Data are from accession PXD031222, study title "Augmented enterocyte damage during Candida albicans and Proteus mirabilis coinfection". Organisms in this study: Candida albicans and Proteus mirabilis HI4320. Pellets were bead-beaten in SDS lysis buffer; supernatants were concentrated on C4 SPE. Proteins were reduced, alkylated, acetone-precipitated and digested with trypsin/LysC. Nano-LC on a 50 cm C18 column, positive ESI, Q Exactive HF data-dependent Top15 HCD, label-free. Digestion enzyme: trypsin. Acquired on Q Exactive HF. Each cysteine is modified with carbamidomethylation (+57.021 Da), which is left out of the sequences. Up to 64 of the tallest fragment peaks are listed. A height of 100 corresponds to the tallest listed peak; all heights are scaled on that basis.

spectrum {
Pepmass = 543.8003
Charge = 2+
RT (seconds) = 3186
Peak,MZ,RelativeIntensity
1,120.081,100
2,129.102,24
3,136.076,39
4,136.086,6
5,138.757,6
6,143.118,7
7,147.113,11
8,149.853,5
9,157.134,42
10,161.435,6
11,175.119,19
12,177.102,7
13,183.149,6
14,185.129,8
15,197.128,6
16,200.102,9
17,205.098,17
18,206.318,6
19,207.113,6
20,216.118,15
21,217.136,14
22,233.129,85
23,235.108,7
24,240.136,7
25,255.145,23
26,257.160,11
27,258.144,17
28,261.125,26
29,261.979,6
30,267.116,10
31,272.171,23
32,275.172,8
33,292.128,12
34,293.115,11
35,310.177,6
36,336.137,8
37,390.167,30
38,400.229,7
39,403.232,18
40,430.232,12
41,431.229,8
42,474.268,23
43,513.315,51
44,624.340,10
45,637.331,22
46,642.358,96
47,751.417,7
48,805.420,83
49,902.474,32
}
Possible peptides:
1. AIPYEIQPR | 99%
Modifications: none
Elemental formula: C50H79N13O14
Cleavages seen: 7 of 8
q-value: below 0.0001
Protein: UDP-glucose 4-epimerase (galE, B4F0A8)
Position in protein: 283-291
Residues whose order the peaks leave open: A1-I2
Peak labels:
y5 642.358
int PY-CO 233.129
y6 805.420
y4 513.315
a2 157.134
imm. Y 136.076
y7 902.474
int PYE 390.167
int PY 261.125
y2 272.171
y2-NH3 255.145
y1 175.119
int YE 293.115
y4++ 257.160
y5-H2O 624.340
b2 185.129
y3 400.229
Probable second peptide in the scan: FGMIYAGAQK (2+), giving y1 147.113, b2 205.098, y2 275.172, b3 336.137, y4 403.232, y5 474.268, y6 637.331